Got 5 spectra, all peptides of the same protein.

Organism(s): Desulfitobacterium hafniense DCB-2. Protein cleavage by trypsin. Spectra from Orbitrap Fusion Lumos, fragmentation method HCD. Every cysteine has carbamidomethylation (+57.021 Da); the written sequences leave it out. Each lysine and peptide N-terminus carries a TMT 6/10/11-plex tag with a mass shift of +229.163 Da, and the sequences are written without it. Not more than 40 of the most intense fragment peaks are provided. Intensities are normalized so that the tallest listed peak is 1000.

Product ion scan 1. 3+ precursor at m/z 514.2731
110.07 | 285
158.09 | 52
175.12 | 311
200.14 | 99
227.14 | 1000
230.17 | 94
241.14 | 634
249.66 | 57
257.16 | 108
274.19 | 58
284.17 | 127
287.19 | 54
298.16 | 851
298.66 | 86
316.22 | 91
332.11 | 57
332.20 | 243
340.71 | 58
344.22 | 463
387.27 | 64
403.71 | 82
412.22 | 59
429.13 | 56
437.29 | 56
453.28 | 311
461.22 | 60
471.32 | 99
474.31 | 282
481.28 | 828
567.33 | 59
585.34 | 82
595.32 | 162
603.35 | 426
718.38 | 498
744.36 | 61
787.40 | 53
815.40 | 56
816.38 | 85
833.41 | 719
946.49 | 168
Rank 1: GGHNLN[Deamidated]DESLVR (high, 99%)
Peak assignments:
- imm(H), 110.07
- y1-NH3, 158.09
- y1, 175.12
- intact tag, 230.17
- b3++, 241.14
- y2-NH3, 257.16
- y2, 274.19
- b1, 287.19
- b4++, 298.16
- a2, 316.22
- DES internal, 332.11
- b2, 344.22
- y3, 387.27
- b6-NH3++, 403.71
- b6++, 412.22
- a3, 453.28
- b7-NH3++, 461.22
- y4, 474.31
- b3, 481.28
- a4, 567.33
- y5-H2O, 585.34
- b4, 595.32
- y5, 603.35
- y6, 718.38
- y7-H2O, 815.40
- y7-NH3, 816.38
- y7, 833.41
- y8, 946.49

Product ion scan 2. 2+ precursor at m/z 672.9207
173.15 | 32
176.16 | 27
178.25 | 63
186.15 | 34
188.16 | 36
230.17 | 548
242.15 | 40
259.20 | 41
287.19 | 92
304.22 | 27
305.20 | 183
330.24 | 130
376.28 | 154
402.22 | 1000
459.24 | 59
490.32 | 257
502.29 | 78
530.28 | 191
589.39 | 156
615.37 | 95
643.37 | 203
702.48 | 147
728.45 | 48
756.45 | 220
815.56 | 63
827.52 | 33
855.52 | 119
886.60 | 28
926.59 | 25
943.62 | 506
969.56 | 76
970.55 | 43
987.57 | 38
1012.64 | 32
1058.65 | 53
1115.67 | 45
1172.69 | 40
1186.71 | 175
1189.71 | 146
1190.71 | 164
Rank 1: GN[Deamidated]GAILVNK (high, 99%)
Peak assignments:
- intact tag, 230.17
- GAI internal, 242.15
- a1, 259.20
- b1, 287.19
- y1, 376.28
- b2, 402.22
- b3, 459.24
- y2, 490.32
- a4, 502.29
- b4, 530.28
- y3, 589.39
- a5, 615.37
- b5, 643.37
- y4, 702.48
- a6, 728.45
- b6, 756.45
- y5, 815.56
- a7, 827.52
- b7, 855.52
- y6, 886.60
- y7-NH3, 926.59
- y7, 943.62
- b8, 969.56
- y8, 1058.65

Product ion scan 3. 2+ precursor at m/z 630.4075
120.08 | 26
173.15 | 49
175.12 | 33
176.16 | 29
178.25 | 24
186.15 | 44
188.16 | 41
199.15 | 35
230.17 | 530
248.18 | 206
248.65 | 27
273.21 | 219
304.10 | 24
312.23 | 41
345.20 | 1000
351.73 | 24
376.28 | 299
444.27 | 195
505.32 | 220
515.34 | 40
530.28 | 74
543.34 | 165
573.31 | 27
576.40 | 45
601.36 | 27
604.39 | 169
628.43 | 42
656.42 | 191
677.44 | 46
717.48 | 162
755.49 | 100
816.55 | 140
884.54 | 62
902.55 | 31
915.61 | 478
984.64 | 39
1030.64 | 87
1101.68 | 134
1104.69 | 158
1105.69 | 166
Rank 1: N[Deamidated]VVLVEK (high, 99%)
Peak assignments:
- VV internal, 199.15
- intact tag, 230.17
- VVL internal, 312.23
- b1, 345.20
- y1, 376.28
- b2, 444.27
- y2, 505.32
- a3, 515.34
- b3, 543.34
- y3, 604.39
- a4, 628.43
- b4, 656.42
- y4, 717.48
- b5, 755.49
- y5, 816.55
- b6, 884.54
- y6, 915.61

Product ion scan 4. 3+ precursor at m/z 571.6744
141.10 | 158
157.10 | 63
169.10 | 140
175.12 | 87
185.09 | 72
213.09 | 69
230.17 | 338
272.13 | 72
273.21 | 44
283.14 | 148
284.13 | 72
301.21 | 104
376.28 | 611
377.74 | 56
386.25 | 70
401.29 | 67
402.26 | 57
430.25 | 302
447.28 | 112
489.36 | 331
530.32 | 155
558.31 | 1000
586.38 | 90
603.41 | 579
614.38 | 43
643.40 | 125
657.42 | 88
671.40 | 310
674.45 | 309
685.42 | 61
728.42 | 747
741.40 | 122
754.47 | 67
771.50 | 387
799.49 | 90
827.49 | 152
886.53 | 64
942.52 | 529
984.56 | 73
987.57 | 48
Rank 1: AEQIGVDPANLK (high, 99%)
Peak assignments:
- PA-CO internal, 141.10
- GV internal, 157.10
- PA internal, 169.10
- DP-CO internal, 185.09
- DP internal, 213.09
- intact tag, 230.17
- GVD internal, 272.13
- a1, 273.21
- PAN internal, 283.14
- DPA internal, 284.13
- b1, 301.21
- y1, 376.28
- y5-NH3++, 377.74
- y5++, 386.25
- a2, 402.26
- b2, 430.25
- y2, 489.36
- a3, 530.32
- b3, 558.31
- y3-NH3, 586.38
- y3, 603.41
- a4, 643.40
- y4-NH3, 657.42
- b4, 671.40
- y4, 674.45
- b5, 728.42
- y5-NH3, 754.47
- y5, 771.50
- a6, 799.49
- b6, 827.49
- y6, 886.53
- b7, 942.52

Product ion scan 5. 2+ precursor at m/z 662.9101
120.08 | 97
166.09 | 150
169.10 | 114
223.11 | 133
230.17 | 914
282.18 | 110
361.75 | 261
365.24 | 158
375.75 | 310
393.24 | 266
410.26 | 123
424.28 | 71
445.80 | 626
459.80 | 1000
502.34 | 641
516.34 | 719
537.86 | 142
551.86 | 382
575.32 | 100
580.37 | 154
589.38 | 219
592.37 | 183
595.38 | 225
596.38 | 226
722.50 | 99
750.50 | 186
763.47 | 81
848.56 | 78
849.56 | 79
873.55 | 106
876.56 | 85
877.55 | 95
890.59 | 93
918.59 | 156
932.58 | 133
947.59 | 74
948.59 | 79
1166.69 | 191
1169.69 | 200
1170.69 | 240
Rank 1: YKPALAGF (high, 99%)
Peak assignments:
- imm(F), 120.08
- y1, 166.09
- PA internal, 169.10
- y2, 223.11
- intact tag, 230.17
- PAL internal, 282.18
- a1, 365.24
- b1, 393.24
- b4++, 459.80
- b5++, 516.34
- b6++, 551.86
- y6, 575.32
- b7++, 580.37
- a2, 722.50
- b2, 750.50
- a4, 890.59
- b4, 918.59
- y7, 932.58

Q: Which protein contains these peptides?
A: Urocanate reductase (Dhaf_4309, B8FUP4).

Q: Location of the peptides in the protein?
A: NVVLVEK (68-74), GGHNLNDESLVR (116-127), YKPALAGF (242-249), GNGAILVNK (298-306), AEQIGVDPANLK (367-378).

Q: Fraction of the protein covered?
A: 48 of 598 amino acid residues (8%).